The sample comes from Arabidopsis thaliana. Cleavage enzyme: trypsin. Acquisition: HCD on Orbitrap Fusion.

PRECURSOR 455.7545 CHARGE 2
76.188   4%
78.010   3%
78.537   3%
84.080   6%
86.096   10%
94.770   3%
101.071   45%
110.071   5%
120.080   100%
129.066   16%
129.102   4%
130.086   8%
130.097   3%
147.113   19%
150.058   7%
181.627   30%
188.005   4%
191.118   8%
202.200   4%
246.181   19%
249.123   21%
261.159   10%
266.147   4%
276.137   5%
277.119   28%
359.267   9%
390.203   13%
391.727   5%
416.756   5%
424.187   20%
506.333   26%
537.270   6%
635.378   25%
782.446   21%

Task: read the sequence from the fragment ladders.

A precursor at m/z 455.7545 with charge 2+ means a neutral mass of 909.494 Da.

We read the y series from the C-terminus, starting from water plus a proton (19.018):
y1 147.113: +128.095 = K
y2 246.181: +99.068 = V
y3 359.267: +113.086 = L/I
y4 506.333: +147.066 = F
y5 635.378: +129.045 = E
y6 782.446: +147.068 = F
Taking the last y ion from MH+ leaves 128.06 = possibly Q, or A + G (order not shown)

We read the b series from the N-terminus, starting from a proton (1.007):
b? 129.066: +128.059 = possibly Q, or A + G (order not shown)
b? 276.137: +147.071 = F

What the steps support is <128.059>FEFLVK; they leave the rest open. L = Leu or Ile.

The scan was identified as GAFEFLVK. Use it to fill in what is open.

128.059: GA, 128.059 by calculation
Total: 909.496 Da calculated, 909.494 Da from the precursor.

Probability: 99%
Matched peaks: imm(K-NH3) at 84.080, imm(L/I) at 86.096, a2 at 101.071, imm(F) at 120.080, b2 at 129.066, y1-H2O at 129.102, y1-NH3 at 130.086, y1 at 147.113, y2 at 246.181, internal FE-CO at 249.123, internal FL at 261.159, b3 at 276.137, internal FE at 277.119, y3 at 359.267, internal EFL at 390.203, y6^2 at 391.727, internal FEF at 424.187, y4 at 506.333, internal FEFL at 537.270, y5 at 635.378, y6 at 782.446